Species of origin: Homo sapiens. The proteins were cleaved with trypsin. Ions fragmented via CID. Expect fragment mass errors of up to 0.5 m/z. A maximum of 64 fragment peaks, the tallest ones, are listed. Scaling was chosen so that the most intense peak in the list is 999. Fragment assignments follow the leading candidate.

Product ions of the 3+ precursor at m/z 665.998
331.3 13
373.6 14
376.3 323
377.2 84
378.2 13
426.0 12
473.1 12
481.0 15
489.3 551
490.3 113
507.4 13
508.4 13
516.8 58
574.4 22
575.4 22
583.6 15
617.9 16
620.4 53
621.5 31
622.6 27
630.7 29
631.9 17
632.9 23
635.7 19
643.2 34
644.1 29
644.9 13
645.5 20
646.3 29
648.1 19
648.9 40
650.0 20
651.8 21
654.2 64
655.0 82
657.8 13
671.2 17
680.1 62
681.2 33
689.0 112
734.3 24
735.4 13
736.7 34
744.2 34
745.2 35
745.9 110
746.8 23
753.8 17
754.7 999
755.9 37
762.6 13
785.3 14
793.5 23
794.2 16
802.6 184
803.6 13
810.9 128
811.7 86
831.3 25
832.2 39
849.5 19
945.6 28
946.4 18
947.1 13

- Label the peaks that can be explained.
  - 376.3: y1
- 377.2: y1 isotope
- 489.3: y2
- 490.3: y2 isotope
- 516.8: b7 2+
- 620.4: y3
- 643.2: b3
- 689.0: b10 2+
- 734.3: y4
- 735.4: y4 isotope
- 754.7: b11 2+
- 802.6: y12 2+
- 810.9: b12 2+
- 831.3: b5

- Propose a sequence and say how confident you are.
  1) (+229.16)-YSYTSNSDDNMLK(+229.16)	0.99

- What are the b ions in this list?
  b3, b5, b7, b10, b11 and b12.

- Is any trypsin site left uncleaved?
  It has none.

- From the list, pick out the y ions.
  y1, y2, y3, y4 and y12.